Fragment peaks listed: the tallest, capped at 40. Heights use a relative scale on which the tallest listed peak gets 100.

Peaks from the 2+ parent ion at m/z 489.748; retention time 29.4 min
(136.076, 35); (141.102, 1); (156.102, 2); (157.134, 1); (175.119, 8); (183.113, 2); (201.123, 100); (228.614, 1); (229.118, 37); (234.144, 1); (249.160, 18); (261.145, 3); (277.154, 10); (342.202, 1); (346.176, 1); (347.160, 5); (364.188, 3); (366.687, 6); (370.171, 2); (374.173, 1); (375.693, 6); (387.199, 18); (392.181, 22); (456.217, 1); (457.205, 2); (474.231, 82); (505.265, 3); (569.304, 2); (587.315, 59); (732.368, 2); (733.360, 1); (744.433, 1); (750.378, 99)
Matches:
1. DIYLSPDR (prob. 0.99)
Calculated monoisotopic mass: 977.4818 Da; Observed mass: 977.481 Da; Order not fixed by the main ion series: D1-I2, P6-D7
Peak labels:
136.08: imm. Y
175.12: y1
201.12: a2
228.61: y4-H2O²⁺
229.12: b2
249.16: IY-CO internal
277.15: IY internal
364.19: a3
366.69: y6-H2O²⁺
370.17: y3-NH3
374.17: b3-H2O
375.69: y6²⁺
387.20: y3
392.18: b3
456.22: y4-H2O
457.21: y4-NH3
474.23: y4
505.27: b4
569.30: y5-H2O
587.32: y5
732.37: y6-H2O
750.38: y6

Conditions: Experimental condition: run type: standard. MS2 fragmentation method: HCD. Source: synthetic peptides.